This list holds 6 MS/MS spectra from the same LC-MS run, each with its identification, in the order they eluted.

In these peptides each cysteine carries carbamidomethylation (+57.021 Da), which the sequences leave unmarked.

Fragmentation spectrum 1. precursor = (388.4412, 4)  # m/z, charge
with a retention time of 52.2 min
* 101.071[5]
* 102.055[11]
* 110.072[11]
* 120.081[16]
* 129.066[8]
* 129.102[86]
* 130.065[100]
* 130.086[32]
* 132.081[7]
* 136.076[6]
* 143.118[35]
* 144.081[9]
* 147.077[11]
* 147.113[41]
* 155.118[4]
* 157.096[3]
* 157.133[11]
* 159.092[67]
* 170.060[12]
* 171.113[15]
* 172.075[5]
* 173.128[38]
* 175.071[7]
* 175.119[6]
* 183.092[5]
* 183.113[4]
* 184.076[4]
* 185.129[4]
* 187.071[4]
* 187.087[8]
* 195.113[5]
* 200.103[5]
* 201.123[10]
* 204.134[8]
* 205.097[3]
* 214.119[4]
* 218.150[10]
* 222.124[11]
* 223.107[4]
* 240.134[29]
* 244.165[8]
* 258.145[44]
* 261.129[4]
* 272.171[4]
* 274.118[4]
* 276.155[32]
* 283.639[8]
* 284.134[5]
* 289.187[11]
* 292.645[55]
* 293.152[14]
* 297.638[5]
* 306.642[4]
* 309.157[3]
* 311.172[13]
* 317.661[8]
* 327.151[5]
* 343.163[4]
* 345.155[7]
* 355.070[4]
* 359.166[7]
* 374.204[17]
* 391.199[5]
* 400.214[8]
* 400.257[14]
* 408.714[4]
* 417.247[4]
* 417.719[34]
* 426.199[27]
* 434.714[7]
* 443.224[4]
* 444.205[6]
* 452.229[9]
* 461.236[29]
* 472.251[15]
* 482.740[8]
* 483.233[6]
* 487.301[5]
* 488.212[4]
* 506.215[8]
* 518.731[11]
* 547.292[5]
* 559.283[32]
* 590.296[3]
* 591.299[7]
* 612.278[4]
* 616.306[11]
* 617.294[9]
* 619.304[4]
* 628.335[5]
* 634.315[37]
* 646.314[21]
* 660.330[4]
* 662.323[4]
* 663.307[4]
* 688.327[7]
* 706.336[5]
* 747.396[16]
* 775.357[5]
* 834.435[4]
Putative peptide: EKADWSSLSRDEK
Confidence: confident, 99%
Calculated mass: 1549.7372 Da
Matched peaks: 147.113: y1 | 276.155: y2 | 634.315: y5 | 317.661: y5²⁺ | 747.396: y6 | 374.204: y6²⁺ | 834.435: y7 | 417.719: y7²⁺ | 461.236: y8²⁺ | 258.145: b2 | 444.205: b4 | 359.166: b6²⁺ | 129.102: y1-H2O | 130.086: y1-NH3 | 187.087: y3-H2O²⁺ | 616.306: y5-H2O | 617.294: y5-NH3 | 408.714: y7-H2O²⁺ | 452.229: y8-H2O²⁺ | 240.134: b2-H2O | 311.172: b3-H2O | 426.199: b4-H2O | 612.278: b5-H2O | 306.642: b5-H2O²⁺ | 102.055: a1 | 472.251: LSRD internal | 488.212: SRDE internal | 159.092: Imm-W

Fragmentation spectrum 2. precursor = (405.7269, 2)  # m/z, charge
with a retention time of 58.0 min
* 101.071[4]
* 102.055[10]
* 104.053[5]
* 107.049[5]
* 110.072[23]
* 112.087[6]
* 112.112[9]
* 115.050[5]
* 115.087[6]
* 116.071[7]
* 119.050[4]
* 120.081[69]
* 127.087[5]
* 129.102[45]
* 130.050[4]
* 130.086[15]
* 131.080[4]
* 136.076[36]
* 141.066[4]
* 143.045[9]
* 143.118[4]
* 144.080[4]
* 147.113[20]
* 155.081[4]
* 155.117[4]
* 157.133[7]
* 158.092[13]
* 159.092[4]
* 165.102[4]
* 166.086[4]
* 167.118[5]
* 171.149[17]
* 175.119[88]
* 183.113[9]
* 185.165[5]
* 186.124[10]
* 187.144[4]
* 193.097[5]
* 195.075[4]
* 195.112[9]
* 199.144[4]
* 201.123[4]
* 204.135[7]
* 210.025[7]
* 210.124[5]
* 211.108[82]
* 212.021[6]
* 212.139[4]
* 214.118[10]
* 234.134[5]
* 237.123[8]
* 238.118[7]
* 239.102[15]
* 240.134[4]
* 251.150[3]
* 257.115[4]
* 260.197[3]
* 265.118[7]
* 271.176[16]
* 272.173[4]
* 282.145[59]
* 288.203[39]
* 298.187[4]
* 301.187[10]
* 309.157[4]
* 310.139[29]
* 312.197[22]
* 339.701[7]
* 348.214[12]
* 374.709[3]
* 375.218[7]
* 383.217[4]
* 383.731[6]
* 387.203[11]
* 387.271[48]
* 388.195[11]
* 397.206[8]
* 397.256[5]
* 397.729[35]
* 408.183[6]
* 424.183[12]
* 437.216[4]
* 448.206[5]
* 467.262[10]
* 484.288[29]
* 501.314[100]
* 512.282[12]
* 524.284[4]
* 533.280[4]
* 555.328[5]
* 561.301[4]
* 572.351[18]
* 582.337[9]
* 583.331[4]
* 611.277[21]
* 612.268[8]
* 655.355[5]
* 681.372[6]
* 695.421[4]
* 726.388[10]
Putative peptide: NLVPDPR
Confidence: fairly confident, 85%
Could also be: none of these (doubtful, 15%)
Calculated mass: 809.4396 Da
Matched peaks: 175.119: y1 | 272.173: y2 | 387.203: y3 | 583.331: y5 | 158.092: y1-NH3 | 339.701: y6-H2O²⁺ | 210.124: b2-H2O | 211.108: b2-NH3 | 397.206: p-NH3²⁺ | 112.087: Imm-R-NH3

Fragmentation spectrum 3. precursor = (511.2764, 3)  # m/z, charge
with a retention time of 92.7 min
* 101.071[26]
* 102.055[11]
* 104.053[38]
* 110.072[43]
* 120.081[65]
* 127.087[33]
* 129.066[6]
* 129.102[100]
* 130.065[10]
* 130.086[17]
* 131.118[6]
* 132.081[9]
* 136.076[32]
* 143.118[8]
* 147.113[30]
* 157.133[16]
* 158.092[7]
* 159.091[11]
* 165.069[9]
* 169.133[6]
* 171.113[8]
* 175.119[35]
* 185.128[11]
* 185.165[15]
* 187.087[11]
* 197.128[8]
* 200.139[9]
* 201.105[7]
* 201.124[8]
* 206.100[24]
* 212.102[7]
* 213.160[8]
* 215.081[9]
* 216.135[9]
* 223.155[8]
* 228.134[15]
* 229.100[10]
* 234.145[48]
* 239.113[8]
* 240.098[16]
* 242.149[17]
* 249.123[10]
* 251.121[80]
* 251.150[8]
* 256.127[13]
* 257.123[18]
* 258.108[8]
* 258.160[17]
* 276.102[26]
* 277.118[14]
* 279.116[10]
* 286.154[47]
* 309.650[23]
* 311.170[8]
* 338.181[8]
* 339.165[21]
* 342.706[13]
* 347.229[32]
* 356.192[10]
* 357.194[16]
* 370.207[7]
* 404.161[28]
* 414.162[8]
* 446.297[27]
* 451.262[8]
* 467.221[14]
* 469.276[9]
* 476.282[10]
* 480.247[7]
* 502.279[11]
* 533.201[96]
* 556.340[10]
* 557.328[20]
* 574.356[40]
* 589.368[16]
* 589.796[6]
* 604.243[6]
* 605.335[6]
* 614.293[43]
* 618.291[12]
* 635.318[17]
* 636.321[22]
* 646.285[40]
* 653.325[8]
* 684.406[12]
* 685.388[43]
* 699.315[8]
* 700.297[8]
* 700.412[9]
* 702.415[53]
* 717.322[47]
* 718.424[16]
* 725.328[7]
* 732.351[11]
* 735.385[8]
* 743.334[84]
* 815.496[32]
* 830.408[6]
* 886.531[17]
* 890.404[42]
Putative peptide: M[Oxidation]QQEIALQQVLSK
Confidence: confident, 99%
Calculated mass: 1530.8076 Da
Matched peaks: 147.113: y1 | 234.145: y2 | 347.229: y3 | 446.297: y4 | 574.356: y5 | 702.415: y6 | 815.496: y7 | 886.531: y8 | 276.102: b2 | 404.161: b3 | 533.201: b4 | 646.285: b5 | 717.322: b6 | 830.408: b7 | 129.102: y1-H2O | 130.086: y1-NH3 | 216.135: y2-H2O | 556.340: y5-H2O | 557.328: y5-NH3 | 684.406: y6-H2O | 685.388: y6-NH3 | 342.706: y6-H2O²⁺ | 212.102: b2-CH4SO | 653.325: b6-CH4SO | 699.315: b6-H2O | 700.297: b6-NH3 | 618.291: a5 | 356.192: QQV internal | 370.207: LQQ internal | 469.276: LQQV internal | 101.071: Imm-Q | 102.055: Imm-E | 104.053: Imm-M

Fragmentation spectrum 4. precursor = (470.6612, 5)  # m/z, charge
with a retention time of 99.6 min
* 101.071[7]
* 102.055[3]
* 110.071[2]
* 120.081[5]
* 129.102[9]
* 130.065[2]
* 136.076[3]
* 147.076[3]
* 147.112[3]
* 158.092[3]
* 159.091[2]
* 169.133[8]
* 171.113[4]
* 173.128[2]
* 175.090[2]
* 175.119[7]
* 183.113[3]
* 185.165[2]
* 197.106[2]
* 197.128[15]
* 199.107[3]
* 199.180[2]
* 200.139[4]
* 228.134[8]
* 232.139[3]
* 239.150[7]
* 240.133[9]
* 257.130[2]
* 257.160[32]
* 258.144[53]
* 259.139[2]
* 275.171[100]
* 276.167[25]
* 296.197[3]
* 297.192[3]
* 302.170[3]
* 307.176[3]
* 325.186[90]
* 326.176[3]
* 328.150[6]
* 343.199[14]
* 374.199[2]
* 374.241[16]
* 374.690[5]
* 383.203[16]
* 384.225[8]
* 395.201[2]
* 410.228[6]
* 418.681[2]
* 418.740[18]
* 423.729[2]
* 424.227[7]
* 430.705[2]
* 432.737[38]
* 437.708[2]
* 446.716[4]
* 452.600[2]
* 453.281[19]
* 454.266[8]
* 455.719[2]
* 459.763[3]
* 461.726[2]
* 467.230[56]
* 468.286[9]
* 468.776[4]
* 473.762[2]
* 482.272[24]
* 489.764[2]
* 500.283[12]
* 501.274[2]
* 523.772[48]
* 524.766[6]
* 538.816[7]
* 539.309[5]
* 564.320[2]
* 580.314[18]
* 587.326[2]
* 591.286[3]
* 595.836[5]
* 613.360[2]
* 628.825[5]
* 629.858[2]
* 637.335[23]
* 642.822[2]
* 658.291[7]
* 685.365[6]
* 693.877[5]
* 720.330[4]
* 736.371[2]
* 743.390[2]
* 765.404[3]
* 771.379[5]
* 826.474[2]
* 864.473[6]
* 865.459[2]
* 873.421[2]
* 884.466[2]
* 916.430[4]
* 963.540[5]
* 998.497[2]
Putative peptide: KAVQHSNVVINLIGREWETR
Confidence: confident, 99%
Calculated mass: 2348.2713 Da
Matched peaks: 175.119: y1 | 276.167: y2 | 591.286: y4 | 720.330: y5 | 467.230: y7²⁺ | 523.772: y8²⁺ | 580.314: y9²⁺ | 637.335: y10²⁺ | 693.877: y11²⁺ | 200.139: b2 | 564.320: b5 | 765.404: b7 | 383.203: b7²⁺ | 864.473: b8 | 432.737: b8²⁺ | 963.540: b9 | 482.272: b9²⁺ | 538.816: b10²⁺ | 595.836: b11²⁺ | 158.092: y1-NH3 | 259.139: y2-NH3 | 916.430: y7-NH3 | 628.825: y10-NH3²⁺ | 685.365: y11-NH3²⁺ | 183.113: b2-NH3 | 374.199: b7-H2O²⁺ | 374.690: b7-NH3²⁺ | 423.729: b8-H2O²⁺ | 424.227: b8-NH3²⁺ | 473.762: b9-NH3²⁺ | 587.326: b11-NH3²⁺ | 101.071: Imm-Q | 102.055: Imm-E | 110.071: Imm-H | 159.091: Imm-W

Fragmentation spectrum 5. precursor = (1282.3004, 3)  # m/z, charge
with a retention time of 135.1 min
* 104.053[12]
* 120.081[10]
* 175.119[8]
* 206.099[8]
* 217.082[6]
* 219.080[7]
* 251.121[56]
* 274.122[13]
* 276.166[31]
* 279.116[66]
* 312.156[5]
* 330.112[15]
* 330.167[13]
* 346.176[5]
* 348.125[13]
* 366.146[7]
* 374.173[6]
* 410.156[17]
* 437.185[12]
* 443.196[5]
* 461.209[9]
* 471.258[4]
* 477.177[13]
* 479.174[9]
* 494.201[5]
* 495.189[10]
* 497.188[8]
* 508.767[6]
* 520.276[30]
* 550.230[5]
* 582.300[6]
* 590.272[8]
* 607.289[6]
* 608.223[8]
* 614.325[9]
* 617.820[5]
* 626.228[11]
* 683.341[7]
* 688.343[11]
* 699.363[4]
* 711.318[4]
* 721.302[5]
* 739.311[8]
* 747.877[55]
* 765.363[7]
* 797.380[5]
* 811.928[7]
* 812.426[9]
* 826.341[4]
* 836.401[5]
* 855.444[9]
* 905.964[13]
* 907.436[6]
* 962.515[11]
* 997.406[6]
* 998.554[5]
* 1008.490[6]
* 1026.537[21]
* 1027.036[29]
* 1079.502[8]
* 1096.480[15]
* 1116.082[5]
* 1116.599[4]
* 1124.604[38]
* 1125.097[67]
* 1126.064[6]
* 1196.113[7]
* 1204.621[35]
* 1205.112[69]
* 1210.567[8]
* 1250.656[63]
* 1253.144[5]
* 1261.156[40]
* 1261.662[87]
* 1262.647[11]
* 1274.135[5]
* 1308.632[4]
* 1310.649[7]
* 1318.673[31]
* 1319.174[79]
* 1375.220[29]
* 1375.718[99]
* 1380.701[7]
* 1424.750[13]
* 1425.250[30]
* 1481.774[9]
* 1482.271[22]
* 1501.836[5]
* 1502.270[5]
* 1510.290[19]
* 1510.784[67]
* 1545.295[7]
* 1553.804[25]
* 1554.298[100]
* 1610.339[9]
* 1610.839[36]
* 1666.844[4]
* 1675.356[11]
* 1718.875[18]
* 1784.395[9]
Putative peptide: MFMSELSGNVIDICPVGALTSKPYAFTARPWETR
Confidence: confident, 99%
Calculated mass: 3843.8787 Da
Matched peaks: 175.119: y1 | 276.166: y2 | 688.343: y5 | 508.767: y8²⁺ | 582.300: y9²⁺ | 617.820: y10²⁺ | 699.363: y11²⁺ | 747.877: y12²⁺ | 811.928: y13²⁺ | 855.444: y14²⁺ | 905.964: y15²⁺ | 962.515: y16²⁺ | 1026.537: y18²⁺ | 1124.604: y20²⁺ | 1204.621: y21²⁺ | 1261.156: y22²⁺ | 1318.673: y23²⁺ | 1375.220: y24²⁺ | 1424.750: y25²⁺ | 1481.774: y26²⁺ | 1510.290: y27²⁺ | 1553.804: y28²⁺ | 1610.339: y29²⁺ | 279.116: b2 | 410.156: b3 | 497.188: b4 | 626.228: b5 | 739.311: b6 | 826.341: b7 | 997.406: b9 | 1096.480: b10 | 1116.082: y20-NH3²⁺ | 1196.113: y21-NH3²⁺ | 1545.295: y28-NH3²⁺ | 479.174: b4-H2O | 608.223: b5-H2O | 721.302: b6-H2O | 251.121: a2 | 711.318: a6 | 312.156: SEL-H2O internal | 330.112: MSE-H2O internal | 330.167: SEL internal | 348.125: MSE internal | 366.146: FMS internal | 461.209: MSEL internal | 495.189: FMSE internal | 104.053: Imm-M | 120.081: Imm-F | 812.426: y13²⁺ iso1 | 1027.036: y18²⁺ iso1 | 1125.097: y20²⁺ iso1 | 1205.112: y21²⁺ iso1 | 1261.662: y22²⁺ iso1 | 1319.174: y23²⁺ iso1 | 1425.250: y25²⁺ iso1 | 1482.271: y26²⁺ iso1

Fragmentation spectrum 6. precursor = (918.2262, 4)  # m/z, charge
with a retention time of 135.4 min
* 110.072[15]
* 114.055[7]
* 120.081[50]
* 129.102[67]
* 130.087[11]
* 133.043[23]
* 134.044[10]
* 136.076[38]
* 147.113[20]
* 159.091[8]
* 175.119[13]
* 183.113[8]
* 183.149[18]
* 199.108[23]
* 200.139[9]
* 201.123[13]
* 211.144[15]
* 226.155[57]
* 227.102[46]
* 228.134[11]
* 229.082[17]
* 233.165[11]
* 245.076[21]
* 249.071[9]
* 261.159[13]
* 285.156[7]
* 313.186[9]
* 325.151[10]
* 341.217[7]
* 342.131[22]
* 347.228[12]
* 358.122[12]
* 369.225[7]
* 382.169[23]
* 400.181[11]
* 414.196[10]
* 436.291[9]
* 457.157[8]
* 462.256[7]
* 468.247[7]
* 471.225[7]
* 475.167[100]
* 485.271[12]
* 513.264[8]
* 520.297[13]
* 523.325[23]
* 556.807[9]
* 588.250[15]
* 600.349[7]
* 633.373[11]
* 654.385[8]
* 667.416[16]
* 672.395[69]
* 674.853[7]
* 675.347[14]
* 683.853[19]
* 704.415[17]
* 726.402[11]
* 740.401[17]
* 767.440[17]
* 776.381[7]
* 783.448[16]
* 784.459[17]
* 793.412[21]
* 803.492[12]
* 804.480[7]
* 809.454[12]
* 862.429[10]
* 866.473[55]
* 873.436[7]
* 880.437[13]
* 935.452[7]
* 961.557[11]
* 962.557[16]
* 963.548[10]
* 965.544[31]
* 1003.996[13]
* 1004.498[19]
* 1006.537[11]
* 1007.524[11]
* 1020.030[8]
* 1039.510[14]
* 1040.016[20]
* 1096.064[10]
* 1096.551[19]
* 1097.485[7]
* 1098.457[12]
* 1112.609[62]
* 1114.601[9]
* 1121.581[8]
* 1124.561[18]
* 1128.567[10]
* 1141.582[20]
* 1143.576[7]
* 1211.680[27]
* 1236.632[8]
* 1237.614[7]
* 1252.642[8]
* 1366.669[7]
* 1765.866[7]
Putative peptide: [Acetyl]-ADEPKPISPFKNLLAGGFGGM[Oxidation]CLVFVGHPLDTVK
Confidence: confident, 99%
Calculated mass: 3668.8735 Da
Matched peaks: 147.113: y1 | 347.228: y3 | 462.256: y4 | 672.395: y6 | 809.454: y7 | 866.473: y8 | 965.544: y9 | 1112.609: y10 | 556.807: y10²⁺ | 1211.680: y11 | 873.436: y16²⁺ | 1003.996: y19²⁺ | 1039.510: y20²⁺ | 1096.064: y21²⁺ | 114.055: b1 | 229.082: b2 | 358.122: b3 | 793.412: b7 | 880.437: b8 | 1124.561: b10 | 1252.642: b11 | 683.853: b12²⁺ | 740.401: b13²⁺ | 1020.030: b20²⁺ | 129.102: y1-H2O | 130.087: y1-NH3 | 654.385: y6-H2O | 1143.576: y22-H2O²⁺ | 776.381: b7-NH3 | 862.429: b8-H2O | 674.853: b12-H2O²⁺ | 675.347: b12-NH3²⁺ | 341.217: NLL internal | 342.131: DEP internal | 436.291: PKPI internal | 523.325: PKPIS internal | 600.349: PFKNL internal | 110.072: Imm-H | 120.081: Imm-F | 133.043: Imm-C(cam) | 1004.498: y19²⁺ iso1 | 1040.016: y20²⁺ iso1
Probably co-isolated: EVNGLPIMESNYFDPSKIQLPEDD/3 at m/z 917.43, with 134.044: y1 | 249.071: y2 | 400.181: b4 | 475.167: y4 | 513.264: b5 | 588.250: y5

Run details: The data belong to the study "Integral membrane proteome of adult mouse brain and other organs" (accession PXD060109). Taxonomy: Mus musculus. Label-free quantitative proteomics of integral membrane fractions from brain and other organs of adult wild-type mice, used to compare the abundance of calcium transport systems (PMCA, NCX, SERCA) across tissues. There is one run per tissue. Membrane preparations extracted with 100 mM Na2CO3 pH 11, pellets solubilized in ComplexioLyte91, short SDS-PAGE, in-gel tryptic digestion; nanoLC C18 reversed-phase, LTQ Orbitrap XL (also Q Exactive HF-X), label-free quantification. Conditions of this sample: genotype: wild type; material: heart; extract: integral membrane fraction (carbonate-extracted); time: adult. Proteins were digested with trypsin.